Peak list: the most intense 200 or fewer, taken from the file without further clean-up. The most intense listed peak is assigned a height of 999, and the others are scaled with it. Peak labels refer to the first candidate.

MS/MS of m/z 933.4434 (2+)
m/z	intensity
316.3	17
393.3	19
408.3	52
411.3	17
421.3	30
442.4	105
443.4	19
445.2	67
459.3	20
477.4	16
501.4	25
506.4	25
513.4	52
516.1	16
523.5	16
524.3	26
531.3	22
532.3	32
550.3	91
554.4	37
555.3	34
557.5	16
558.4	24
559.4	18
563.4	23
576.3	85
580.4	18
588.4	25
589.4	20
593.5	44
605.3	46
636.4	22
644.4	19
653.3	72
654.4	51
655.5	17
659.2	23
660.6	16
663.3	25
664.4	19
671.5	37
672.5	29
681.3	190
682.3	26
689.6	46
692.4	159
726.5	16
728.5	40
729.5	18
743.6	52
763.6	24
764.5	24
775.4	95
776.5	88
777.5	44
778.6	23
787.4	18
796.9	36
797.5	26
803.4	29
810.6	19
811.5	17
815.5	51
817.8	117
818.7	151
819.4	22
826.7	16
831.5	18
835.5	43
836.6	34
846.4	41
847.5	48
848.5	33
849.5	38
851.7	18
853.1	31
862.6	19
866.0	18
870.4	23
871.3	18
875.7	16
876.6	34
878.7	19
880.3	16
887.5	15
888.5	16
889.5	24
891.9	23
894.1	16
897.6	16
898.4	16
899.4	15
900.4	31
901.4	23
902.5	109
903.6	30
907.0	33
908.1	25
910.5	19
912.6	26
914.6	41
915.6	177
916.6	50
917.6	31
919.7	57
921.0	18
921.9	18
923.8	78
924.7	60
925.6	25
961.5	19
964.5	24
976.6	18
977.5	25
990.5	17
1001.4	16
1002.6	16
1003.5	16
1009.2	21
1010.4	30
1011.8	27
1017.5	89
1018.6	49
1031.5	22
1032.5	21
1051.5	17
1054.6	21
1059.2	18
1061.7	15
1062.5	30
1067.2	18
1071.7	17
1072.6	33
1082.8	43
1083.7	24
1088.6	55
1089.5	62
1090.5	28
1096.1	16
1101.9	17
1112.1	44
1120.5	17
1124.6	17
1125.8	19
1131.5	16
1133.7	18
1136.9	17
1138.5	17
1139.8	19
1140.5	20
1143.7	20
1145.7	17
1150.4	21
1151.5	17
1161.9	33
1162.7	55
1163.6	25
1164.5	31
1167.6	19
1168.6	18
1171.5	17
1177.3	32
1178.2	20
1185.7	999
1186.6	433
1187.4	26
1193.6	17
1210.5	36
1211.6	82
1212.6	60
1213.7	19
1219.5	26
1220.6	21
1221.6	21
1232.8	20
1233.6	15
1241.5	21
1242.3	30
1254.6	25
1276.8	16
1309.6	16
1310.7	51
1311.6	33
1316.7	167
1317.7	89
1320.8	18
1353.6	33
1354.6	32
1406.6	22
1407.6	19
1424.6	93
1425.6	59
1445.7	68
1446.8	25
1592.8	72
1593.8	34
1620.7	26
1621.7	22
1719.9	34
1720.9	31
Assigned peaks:
b3 421.3
y4 442.4
y4 isotope 443.4
y5 513.4
b4-H2O 532.3
b4 550.3
a5 653.3
b5-H2O 663.3
b5 681.3
b5 isotope 682.3
y7 728.5
y7 isotope 729.5
y8-H2O 797.5
y8 815.5
b7 849.5
y9 902.5
y9 isotope 903.6
b8 964.5
y10 1017.5
y10 isotope 1018.6
y11 1088.6
y12 1185.7
y12 isotope 1186.6
y13 1316.7
y13 isotope 1317.7
b12 1353.6
b12 isotope 1354.6
b13-H2O 1406.6
b13 1424.6
b13 isotope 1425.6
y14 1445.7
y14 isotope 1446.8
y15 1592.8
y15 isotope 1593.8
b15 1620.7
b15 isotope 1621.7
b16 1719.9
b16 isotope 1720.9
Leading candidate: C(pam)VFEMPADSSSQAPVVK
Estimated probability: 0.90
Modified residues: propionamide on C1; Theoretical neutral mass: 1864.8699 Da; Precursor error: +1.2 ppm; Explained intensity: 41%; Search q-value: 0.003

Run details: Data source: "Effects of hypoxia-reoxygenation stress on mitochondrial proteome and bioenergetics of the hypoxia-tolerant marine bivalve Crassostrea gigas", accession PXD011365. Sampled organism(s): Magallana gigas. Sample conditions: material: gill mitochondria; extract: phosphoprotein-enriched mitochondrial proteins. Proteolysis: trypsin. Fragmentation used: CID. Fragments were measured at unit resolution, so match them within 0.5 m/z.